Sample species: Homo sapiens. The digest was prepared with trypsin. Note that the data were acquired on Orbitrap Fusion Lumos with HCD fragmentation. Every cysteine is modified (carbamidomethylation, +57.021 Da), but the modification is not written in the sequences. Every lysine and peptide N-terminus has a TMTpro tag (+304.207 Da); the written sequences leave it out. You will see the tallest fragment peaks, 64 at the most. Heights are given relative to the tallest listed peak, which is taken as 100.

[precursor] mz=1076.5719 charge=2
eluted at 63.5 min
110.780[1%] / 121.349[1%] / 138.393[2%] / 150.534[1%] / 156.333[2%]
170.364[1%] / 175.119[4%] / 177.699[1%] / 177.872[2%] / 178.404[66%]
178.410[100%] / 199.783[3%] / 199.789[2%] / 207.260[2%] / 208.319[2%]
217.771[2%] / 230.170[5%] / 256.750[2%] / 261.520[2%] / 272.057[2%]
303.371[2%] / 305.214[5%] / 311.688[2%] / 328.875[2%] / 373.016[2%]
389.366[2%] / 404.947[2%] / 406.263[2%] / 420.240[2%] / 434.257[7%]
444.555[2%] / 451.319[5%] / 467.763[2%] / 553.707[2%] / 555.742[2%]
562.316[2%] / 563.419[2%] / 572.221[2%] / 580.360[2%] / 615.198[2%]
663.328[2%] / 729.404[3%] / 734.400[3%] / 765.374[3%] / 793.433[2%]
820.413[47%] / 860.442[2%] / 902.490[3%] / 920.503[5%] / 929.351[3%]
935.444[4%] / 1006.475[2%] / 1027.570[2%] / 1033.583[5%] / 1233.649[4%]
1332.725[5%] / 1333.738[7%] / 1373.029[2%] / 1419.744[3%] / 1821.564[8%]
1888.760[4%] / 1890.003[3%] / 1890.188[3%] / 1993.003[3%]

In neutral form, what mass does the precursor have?
In daltons, 2151.129, from (m/z − 1.00728) × 2.

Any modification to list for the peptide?
Modifications to report: none.

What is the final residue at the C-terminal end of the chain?
Arginine, symbol R.

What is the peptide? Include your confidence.
EQATSVLLADPCFQLR - near certain, 99%

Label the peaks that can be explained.
175.119: y1, 305.214: cleaved tag, 406.263: a1, 434.257: b1, 562.316: b2, 734.400: b4, 820.413: y6, 902.490: b6-H2O, 920.503: b6, 935.444: y7, 1006.475: y8, 1033.583: b7, 1332.725: b10, 1333.738: b10 M+1